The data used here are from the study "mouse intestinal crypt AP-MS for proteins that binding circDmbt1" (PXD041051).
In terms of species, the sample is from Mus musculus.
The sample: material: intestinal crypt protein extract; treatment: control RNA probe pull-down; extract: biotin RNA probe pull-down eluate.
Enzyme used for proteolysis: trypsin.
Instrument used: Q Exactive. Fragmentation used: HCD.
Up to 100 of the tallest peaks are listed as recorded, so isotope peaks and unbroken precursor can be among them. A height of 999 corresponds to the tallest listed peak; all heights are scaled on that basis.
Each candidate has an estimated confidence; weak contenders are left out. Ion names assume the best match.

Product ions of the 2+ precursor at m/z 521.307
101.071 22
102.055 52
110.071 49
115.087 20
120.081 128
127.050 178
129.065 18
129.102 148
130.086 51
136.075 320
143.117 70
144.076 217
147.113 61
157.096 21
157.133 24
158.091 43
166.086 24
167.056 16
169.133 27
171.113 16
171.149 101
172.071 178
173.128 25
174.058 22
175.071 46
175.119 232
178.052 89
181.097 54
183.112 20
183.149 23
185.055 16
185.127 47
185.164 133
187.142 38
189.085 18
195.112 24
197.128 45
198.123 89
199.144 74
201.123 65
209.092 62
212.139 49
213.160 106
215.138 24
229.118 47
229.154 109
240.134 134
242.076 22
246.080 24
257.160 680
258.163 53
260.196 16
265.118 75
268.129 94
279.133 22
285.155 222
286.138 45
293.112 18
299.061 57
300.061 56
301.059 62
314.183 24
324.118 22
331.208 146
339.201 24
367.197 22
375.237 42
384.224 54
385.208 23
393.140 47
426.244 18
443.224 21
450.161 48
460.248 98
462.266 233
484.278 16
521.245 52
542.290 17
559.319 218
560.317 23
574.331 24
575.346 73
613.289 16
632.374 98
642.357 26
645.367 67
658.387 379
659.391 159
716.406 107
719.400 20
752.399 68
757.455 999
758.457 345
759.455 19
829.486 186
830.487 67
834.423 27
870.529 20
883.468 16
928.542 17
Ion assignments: 175.119 -> y1 | 331.208 -> y3 | 460.248 -> y4 | 559.319 -> y5 | 658.387 -> y6 | 757.455 -> y7 | 172.071 -> b1 | 285.155 -> b2 | 384.224 -> b3 | 158.091 -> y1-NH3 | 314.183 -> y3-NH3 | 443.224 -> y4-NH3 | 542.290 -> y5-NH3 | 268.129 -> b2-NH3 | 367.197 -> b3-NH3 | 144.076 -> a1 | 257.160 -> a2 | 129.102 -> internal GV-CO | 157.096 -> internal GV | 171.149 -> internal VV-CO | 185.164 -> internal IV-CO | 199.144 -> internal VV | 201.123 -> internal VE-CO | 213.160 -> internal IV | 229.118 -> internal VE | 286.138 -> internal VEG | 385.208 -> internal VVEG | 102.055 -> immonium E | 258.163 -> a2 13C | 560.317 -> y5 13C | 659.391 -> y6 13C | 758.457 -> y7 13C | 759.455 -> y7 13C2
Shortlist: {"(+57.02)-NIVVVEGVR": "strong, 85%"}
Modifications: carbamidomethylation on the N-terminus
Formula: C45H80N14O14
Matched intensity: 58%
Backbone bonds with an ion: 7 of 8
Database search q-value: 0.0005
Protein: Trifunctional enzyme subunit beta, mitochondrial (Hadhb, Q99JY0)
Location: 54-62
Protein's organism: Mus musculus